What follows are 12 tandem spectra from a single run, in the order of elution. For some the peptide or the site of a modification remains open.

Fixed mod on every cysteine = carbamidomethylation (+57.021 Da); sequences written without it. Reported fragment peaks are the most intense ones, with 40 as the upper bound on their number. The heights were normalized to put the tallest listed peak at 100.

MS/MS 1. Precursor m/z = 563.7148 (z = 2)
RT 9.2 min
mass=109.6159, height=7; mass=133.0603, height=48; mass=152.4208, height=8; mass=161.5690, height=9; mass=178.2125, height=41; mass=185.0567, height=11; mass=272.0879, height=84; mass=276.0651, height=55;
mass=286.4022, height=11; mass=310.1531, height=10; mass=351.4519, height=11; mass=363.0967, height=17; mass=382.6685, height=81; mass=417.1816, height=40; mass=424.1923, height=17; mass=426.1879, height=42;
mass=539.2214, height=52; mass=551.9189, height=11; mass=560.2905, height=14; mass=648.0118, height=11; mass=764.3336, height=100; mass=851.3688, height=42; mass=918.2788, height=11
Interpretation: DCSPQN[Deamidated]GGPGH, very high
Bond coverage: 5 of 10; Order not shown by the fragments: D1-C2, P4-Q5, P9-H11
Ions assigned: 310.1531 y3, 424.1923 y5, 539.2214 y6, 764.3336 y8, 382.6685 y8 2+, 851.3688 y9, 426.1879 y9 2+, 276.0651 b2, 363.0967 b3, 417.1816 y9-H2O 2+

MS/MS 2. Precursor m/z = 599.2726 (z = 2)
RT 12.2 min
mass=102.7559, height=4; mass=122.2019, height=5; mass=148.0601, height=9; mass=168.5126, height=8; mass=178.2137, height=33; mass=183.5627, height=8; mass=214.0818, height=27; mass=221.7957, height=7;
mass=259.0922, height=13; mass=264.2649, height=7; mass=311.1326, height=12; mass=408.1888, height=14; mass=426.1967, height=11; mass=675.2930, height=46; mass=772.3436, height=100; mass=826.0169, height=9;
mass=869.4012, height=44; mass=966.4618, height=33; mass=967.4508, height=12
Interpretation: GSSPPPPQSSQE, high
Bond coverage: 5 of 11; Specificity: one end was not made by the enzyme; Order not shown by the fragments: G1-S3, P7-Q11
Ions assigned: 148.0601 y1, 675.2930 y6, 772.3436 y7, 869.4012 y8, 966.4618 y9, 426.1967 b5, 259.0922 y2-NH3, 214.0818 b3-H2O, 311.1326 b4-H2O, 408.1888 b5-H2O

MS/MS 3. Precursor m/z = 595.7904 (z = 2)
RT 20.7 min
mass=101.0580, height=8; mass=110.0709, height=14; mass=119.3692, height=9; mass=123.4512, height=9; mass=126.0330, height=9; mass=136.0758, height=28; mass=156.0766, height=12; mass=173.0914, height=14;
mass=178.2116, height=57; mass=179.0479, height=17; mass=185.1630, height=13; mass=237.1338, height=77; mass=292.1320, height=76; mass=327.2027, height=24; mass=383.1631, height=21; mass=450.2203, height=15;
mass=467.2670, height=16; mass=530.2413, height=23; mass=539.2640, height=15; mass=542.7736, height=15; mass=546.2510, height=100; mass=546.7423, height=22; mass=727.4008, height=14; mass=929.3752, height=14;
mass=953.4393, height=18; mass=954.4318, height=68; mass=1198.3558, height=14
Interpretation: not identified

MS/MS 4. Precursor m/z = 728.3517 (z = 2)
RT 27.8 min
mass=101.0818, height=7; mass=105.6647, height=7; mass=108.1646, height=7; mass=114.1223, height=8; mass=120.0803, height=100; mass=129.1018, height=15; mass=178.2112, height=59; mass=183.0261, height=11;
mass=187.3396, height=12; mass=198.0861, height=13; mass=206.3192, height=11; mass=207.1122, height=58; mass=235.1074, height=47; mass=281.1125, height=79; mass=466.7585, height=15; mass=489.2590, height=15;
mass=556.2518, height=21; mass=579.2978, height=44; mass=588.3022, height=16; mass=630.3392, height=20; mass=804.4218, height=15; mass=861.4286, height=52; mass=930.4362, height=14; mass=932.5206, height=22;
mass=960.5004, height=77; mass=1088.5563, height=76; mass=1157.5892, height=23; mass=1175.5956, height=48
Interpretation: KVSDVTSSGVQSFD, high
Bond coverage: 6 of 13; Specificity: one end was not made by the enzyme; Order not shown by the fragments: K1-T6, F13-D14
Ions assigned: 281.1125 y2, 630.3392 b6, 804.4218 b8, 861.4286 b9, 960.5004 b10, 1088.5563 b11, 1175.5956 b12, 588.3022 b12 2+, 1157.5892 b12-H2O, 579.2978 b12-H2O 2+, 207.1122 internal SF-CO, 235.1074 internal SF, 120.0803 imm F

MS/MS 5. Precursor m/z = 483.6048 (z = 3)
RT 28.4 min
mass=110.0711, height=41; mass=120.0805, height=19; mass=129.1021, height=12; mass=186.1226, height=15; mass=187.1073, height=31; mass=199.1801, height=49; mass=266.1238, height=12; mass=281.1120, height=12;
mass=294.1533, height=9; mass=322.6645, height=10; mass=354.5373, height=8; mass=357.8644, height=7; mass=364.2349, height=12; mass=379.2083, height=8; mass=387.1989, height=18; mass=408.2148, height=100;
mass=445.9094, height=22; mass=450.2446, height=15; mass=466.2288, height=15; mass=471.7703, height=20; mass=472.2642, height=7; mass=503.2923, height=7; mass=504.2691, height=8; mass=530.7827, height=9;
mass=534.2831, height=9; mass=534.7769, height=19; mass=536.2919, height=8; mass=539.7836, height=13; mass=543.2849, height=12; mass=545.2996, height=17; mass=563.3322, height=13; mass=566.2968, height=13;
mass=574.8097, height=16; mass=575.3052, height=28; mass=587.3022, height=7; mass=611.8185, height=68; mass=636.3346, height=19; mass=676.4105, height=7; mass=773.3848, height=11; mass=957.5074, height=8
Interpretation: QIQERLHTAALPA via the M+1 peak, very low or Q[Deamidated]IQERLHTAALPA, very low or QIQ[Deamidated]ERLHTAALPA, very low
Ions assigned (top candidate): 187.1073 y2, 574.8097 b10 2+, 530.7827 b9-NH3 2+, 566.2968 b10-NH3 2+, 110.0711 imm H

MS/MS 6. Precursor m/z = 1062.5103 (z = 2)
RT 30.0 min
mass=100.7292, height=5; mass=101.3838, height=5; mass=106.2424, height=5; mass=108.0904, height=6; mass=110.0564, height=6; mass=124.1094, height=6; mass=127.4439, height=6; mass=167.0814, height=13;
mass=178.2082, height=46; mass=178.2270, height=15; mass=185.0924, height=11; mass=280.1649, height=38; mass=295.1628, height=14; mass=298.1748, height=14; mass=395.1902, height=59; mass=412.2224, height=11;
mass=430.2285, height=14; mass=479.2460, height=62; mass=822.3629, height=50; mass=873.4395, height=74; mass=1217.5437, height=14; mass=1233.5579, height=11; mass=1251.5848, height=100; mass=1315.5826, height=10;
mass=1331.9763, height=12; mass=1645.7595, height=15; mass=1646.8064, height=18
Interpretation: KATEPPPSQEGEPPAEPSIY, low
Ions assigned: 295.1628 y2, 479.2460 y4, 873.4395 y8, 430.2285 b4, 1251.5848 b12, 1645.7595 b16, 412.2224 b4-H2O, 1233.5579 b12-H2O, 167.0814 internal PS-H2O, 185.0924 internal PS, 280.1649 internal PSI-H2O, 298.1748 internal PSI, 395.1902 internal EPPA

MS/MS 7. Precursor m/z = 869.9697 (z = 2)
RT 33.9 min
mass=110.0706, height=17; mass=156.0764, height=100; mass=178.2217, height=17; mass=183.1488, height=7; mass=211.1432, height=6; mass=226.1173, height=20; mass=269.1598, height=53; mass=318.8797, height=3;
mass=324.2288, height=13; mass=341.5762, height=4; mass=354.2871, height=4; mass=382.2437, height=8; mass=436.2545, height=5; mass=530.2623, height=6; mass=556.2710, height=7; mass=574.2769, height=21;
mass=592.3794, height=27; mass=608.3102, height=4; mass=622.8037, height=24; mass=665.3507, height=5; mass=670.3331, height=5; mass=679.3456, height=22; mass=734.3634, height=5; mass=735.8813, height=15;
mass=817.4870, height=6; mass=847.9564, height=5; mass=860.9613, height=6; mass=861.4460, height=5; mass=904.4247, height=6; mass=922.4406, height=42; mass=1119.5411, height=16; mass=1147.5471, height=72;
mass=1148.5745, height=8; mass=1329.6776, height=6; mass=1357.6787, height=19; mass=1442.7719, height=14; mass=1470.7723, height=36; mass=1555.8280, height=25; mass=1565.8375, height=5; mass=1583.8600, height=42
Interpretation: SRFSGAGASTPQPLLLH, high
Bond coverage: 7 of 16; Specificity: one end was not made by the enzyme; Order not shown by the fragments: S1-A8, S9-T10, P11-Q12
Ions assigned: 156.0764 y1, 269.1598 y2, 382.2437 y3, 592.3794 y5, 817.4870 y7, 734.3634 b8, 922.4406 b10, 1147.5471 b12, 574.2769 b12 2+, 622.8037 b13 2+, 1357.6787 b14, 679.3456 b14 2+, 1470.7723 b15, 735.8813 b15 2+, 1583.8600 b16, 904.4247 b10-H2O, 670.3331 b14-H2O 2+, 1565.8375 b16-H2O, 1442.7719 a15, 860.9613 prec-H2O 2+, 861.4460 prec-NH3 2+, 183.1488 internal PL-CO, 211.1432 internal PL, 226.1173 internal PQ, 324.2288 internal PLL, 436.2545 internal PQPL, 110.0706 imm H

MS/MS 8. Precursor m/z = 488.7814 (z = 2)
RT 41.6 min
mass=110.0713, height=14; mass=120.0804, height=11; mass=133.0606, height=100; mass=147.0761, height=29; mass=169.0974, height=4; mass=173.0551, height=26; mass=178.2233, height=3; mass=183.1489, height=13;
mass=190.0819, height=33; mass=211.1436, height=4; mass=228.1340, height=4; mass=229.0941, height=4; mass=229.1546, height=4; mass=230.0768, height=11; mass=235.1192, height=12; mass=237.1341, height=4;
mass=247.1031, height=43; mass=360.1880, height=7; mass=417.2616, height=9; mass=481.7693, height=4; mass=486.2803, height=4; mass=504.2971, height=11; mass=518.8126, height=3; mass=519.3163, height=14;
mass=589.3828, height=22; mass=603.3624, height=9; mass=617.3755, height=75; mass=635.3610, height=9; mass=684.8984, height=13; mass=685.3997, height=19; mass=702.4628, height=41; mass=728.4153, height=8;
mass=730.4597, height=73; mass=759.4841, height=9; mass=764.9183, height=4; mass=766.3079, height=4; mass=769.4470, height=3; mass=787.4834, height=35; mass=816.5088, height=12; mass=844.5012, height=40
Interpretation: RIFSLIGGN, very high
Bond coverage: 6 of 8; Specificity: one end was not made by the enzyme; Order not shown by the fragments: R1-F3
Ions assigned: 133.0606 y1, 190.0819 y2, 247.1031 y3, 360.1880 y4, 417.2616 b3, 504.2971 b4, 617.3755 b5, 730.4597 b6, 787.4834 b7, 844.5012 b8, 173.0551 y2-NH3, 229.0941 y3-H2O, 230.0768 y3-NH3, 486.2803 b4-H2O, 589.3828 a5, 702.4628 a6, 759.4841 a7, 816.5088 a8, 228.1340 internal IGG, 120.0804 imm F

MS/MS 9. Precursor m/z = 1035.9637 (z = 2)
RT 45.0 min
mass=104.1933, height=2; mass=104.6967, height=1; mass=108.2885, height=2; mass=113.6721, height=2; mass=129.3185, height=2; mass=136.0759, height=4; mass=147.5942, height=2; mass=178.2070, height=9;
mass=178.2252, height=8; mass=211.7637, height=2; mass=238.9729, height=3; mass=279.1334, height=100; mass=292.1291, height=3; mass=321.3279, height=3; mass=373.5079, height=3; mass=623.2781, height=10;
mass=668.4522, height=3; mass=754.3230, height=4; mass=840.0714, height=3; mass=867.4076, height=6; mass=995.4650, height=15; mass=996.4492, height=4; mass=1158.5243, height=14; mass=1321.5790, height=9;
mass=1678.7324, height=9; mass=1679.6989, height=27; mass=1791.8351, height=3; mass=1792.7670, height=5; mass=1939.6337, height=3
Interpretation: SRTYDMIQYYQN[Deamidated]DIPY, low or SRTYDMIQYYQNDIPY via the M+1 peak, very low or SRTYDMIQYYQ[Deamidated]NDIPY, very low
Ions assigned (top candidate): 279.1334 y2, 623.2781 b5, 754.3230 b6, 867.4076 b7, 995.4650 b8, 1158.5243 b9, 1321.5790 b10, 1679.6989 b13, 1792.7670 b14, 292.1291 internal QY, 136.0759 imm Y

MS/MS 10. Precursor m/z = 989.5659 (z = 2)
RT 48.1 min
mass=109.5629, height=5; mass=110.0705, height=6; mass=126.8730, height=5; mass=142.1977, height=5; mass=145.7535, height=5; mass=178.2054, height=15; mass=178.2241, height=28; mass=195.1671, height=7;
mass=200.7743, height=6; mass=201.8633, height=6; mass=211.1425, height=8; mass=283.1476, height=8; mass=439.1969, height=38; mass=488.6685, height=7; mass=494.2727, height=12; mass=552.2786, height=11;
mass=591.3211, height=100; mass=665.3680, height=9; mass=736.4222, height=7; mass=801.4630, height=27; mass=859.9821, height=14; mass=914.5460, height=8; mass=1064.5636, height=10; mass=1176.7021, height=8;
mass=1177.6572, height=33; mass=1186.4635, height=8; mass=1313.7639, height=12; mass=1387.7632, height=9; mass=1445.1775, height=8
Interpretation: FYQLLAEKALPLPPHLQ, very high
Bond coverage: 8 of 16; Specificity: one end was not made by the enzyme; Order not shown by the fragments: F1-Q3, A6-A9, P11-L12, P14-H15, L16-Q17
Ions assigned: 494.2727 y4, 591.3211 y5, 801.4630 y7, 914.5460 y8, 1313.7639 y12, 439.1969 b3, 552.2786 b4, 665.3680 b5, 1064.5636 b9, 1177.6572 b10, 859.9821 b15 2+, 283.1476 a2, 211.1425 internal LP, 110.0705 imm H

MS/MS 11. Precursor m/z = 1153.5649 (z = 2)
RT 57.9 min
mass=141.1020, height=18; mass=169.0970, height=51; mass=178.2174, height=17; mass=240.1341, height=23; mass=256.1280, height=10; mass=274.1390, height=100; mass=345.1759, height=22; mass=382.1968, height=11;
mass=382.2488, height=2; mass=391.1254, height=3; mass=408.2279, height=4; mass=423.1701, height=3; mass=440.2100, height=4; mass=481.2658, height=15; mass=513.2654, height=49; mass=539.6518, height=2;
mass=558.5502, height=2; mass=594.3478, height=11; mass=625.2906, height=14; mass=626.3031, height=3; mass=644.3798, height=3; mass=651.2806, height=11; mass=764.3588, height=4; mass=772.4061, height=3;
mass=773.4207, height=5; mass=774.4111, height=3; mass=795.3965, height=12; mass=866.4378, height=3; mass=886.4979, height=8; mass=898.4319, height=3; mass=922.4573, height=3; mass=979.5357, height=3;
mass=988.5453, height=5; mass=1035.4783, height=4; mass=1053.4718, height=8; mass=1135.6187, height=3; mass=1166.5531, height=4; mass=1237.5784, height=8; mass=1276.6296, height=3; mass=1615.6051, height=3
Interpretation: LFM[Oxidation]QDLSAMLAGLGQAEPAAPAS via the M+1 peak, high
Bond coverage: 9 of 22; Order not shown by the fragments: L1-D5, S7-M9, G12-L13, G14-E17, P18-A19, P21-S23
Ions assigned: 274.1390 y3, 345.1759 y4, 513.2654 y6, 898.4319 y10, 651.2806 b5, 764.3588 b6, 1053.4718 b9, 1166.5531 b10, 1237.5784 b11, 256.1280 y3-H2O, 141.1020 internal PA-CO, 169.0970 internal PA, 240.1341 internal PAA, 391.1254 internal M[Oxidation]QD, 423.1701 internal FM[Oxidation]Q

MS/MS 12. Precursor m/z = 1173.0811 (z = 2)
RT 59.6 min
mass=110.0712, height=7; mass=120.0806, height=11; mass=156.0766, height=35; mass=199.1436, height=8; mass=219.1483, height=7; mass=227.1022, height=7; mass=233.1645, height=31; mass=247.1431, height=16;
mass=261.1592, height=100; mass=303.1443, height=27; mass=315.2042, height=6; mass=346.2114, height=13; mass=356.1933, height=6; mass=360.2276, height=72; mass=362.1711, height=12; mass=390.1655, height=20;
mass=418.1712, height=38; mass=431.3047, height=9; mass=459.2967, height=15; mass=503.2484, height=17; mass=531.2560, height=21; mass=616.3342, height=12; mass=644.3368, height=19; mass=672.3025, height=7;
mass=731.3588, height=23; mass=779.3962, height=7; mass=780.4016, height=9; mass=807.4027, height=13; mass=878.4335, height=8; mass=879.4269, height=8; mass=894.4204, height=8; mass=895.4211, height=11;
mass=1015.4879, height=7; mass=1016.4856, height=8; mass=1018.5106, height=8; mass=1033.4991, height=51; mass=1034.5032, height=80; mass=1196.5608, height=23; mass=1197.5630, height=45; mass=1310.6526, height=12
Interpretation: IFVVFDAN[Deamidated]QIYPEYLIDFH via the M+1 peak, moderate or IFVVFDANQ[Deamidated]IYPEYLIDFH via the M+1 peak, very low
Ions assigned (top candidate): 156.0766 y1, 303.1443 y2, 418.1712 y3, 531.2560 y4, 644.3368 y5, 807.4027 y6, 1033.4991 y8, 1196.5608 y9, 261.1592 b2, 360.2276 b3, 459.2967 b4, 1015.4879 y8-H2O, 233.1645 a2, 431.3047 a4, 199.1436 internal VV, 219.1483 internal FV-CO, 227.1022 internal PE, 247.1431 internal FV, 346.2114 internal FVV, 362.1711 internal VFD, 390.1655 internal YPE, 503.2484 internal IYPE, 616.3342 internal PEYLI, 731.3588 internal PEYLID, 110.0712 imm H, 120.0806 imm F, 1016.4856 y8-H2O iso1, 1034.5032 y8 iso1, 1197.5630 y9 iso1

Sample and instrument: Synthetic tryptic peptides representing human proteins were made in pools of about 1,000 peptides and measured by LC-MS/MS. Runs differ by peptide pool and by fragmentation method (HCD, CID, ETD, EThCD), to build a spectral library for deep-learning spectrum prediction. Recorded for this sample: run type: standard; material: synthetic tryptic peptide pool. Spectra were acquired by HCD fragmentation; the instrument was Orbitrap Fusion ETD. Source: synthetic peptides.